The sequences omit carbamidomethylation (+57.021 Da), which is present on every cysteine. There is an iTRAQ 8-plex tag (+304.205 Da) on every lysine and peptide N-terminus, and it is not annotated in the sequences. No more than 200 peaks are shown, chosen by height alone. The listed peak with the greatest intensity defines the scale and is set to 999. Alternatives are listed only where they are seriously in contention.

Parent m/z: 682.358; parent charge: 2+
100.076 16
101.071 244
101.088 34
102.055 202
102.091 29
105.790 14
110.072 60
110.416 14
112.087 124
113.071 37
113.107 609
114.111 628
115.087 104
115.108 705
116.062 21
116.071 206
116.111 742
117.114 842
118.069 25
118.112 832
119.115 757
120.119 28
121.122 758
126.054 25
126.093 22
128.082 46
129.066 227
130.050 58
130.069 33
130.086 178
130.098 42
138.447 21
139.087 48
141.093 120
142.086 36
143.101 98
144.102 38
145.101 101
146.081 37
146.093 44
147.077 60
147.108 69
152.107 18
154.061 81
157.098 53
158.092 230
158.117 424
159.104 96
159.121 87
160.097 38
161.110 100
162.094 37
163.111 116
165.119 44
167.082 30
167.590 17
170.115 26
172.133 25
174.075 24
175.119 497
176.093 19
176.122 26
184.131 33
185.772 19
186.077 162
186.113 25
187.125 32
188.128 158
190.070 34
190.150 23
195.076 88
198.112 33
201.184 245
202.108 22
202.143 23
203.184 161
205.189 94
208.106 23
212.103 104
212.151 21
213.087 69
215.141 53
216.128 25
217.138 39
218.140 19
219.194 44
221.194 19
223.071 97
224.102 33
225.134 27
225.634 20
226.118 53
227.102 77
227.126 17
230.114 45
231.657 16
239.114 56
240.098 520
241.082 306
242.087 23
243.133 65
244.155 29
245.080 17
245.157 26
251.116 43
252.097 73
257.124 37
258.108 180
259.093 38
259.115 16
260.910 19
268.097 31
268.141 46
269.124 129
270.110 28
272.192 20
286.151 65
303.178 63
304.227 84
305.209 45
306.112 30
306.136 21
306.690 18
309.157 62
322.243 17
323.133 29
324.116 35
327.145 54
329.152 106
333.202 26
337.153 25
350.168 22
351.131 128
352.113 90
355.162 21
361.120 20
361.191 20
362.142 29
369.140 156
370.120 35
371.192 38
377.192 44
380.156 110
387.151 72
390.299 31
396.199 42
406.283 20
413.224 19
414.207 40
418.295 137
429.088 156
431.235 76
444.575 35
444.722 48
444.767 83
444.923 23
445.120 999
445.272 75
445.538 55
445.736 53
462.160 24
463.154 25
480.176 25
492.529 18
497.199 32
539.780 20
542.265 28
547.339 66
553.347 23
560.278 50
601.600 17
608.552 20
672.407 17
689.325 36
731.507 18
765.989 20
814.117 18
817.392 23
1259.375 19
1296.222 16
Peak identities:
175.119	y1 +R
303.178	y2 +Q
431.235	y3 +Q
560.278	y4 +E
689.325	y5 +E
418.295	b1 +L
547.339	b2 +E
158.092	y1-NH3
286.151	y2-NH3
413.224	y3-H2O
414.207	y3-NH3
542.265	y4-H2O
390.299	a1
101.071	Imm-Q
102.055	Imm-E
112.087	Imm-R-NH3
305.209	cleaved tag
113.107	tag reporter
114.111	tag reporter
115.108	tag reporter
116.111	tag reporter
117.114	tag reporter
118.112	tag reporter
119.115	tag reporter
120.119	tag reporter
121.122	tag reporter
176.122	y1 M+1
Best candidate: LEQEEQQR
How sure: probable
Runners-up: nothing close
Mods: only the fixed ones | Elemental formula: C49[13C]7H94N17[15N]O21 | Theoretical neutral mass: 1362.7046 Da | Explained intensity: 44% | Measured neutral mass: 1362.701 Da

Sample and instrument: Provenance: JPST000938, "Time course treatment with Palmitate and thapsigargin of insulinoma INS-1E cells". This one is from Rattus rattus. Experimental condition: material: INS-1E insulinoma cells; strain: INS-1E. The digestion used trypsin. Acquisition details: instrument LTQ Orbitrap Velos, fragmentation HCD.